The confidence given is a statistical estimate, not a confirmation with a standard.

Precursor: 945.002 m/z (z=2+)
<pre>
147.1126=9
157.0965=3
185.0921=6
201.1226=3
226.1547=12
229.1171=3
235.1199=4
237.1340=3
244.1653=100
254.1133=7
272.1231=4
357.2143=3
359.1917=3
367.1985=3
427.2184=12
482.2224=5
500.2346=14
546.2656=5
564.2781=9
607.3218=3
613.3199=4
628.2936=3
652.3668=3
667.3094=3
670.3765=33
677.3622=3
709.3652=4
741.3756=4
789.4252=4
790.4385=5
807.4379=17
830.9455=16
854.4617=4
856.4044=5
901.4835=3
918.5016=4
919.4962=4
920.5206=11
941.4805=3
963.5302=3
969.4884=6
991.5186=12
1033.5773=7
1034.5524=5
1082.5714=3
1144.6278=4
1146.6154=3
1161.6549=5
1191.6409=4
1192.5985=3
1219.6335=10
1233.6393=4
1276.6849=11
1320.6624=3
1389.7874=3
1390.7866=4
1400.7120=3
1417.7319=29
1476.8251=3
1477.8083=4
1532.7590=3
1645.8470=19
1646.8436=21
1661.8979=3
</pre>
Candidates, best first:
1) LDPSSLDQLLHPTLDPK (99%)
PTMs: none
Chemical formula: C84H137N21O28
Backbone bonds with an ion: 12 of 16
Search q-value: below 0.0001
Neutral mass: 1887.989 Da
Residues the ladder does not order: L1-D2, P3-S5, P12-T13
Peak identities: 147.1126 y1+ +K; 244.1653 y2+ +P; 359.1917 y3+ +D; 670.3765 y6+ +PTL; 807.4379 y7+ +H; 920.5206 y8+ +L; 1161.6549 y10+ +QL; 1276.6849 y11+ +D; 1389.7874 y12+ +L; 830.9455 y15++ +PSS; 229.1171 b2+ +LD; 500.2346 b5+ +PSS; 613.3199 b6+ +L; 856.4044 b8+ +DQ; 969.4884 b9+ +L; 1082.5714 b10+ +L; 1219.6335 b11+ +H; 1417.7319 b13+ +PT; 709.3652 b13++; 1645.8470 b15+ +LD; 226.1547 y2-H2O+; 652.3668 y6-H2O+; 789.4252 y7-H2O+; 1144.6278 y10-NH3+; 482.2224 b5-H2O+; 1400.7120 b13-NH3+; 201.1226 a2+; 1191.6409 a11+; 157.0965 internal-PS-CO; 185.0921 internal-PS; 235.1199 internal-HP; 254.1133 internal-PSS-H2O; 272.1231 internal-PSS; 427.2184 internal-PTLD; 628.2936 internal-PSSLDQ; 1390.7866 y12+ isotope; 1646.8436 b15+ isotope

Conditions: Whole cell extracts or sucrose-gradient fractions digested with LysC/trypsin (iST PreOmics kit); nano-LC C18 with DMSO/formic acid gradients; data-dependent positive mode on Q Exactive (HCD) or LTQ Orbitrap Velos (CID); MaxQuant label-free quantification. The sample: organism: Bdellovibrio bacteriovorus; material: cells; extract: whole cell extract; method: Q Exactive, HCD, 120 min gradient. Protease for the digest: trypsin. Fragmented by HCD.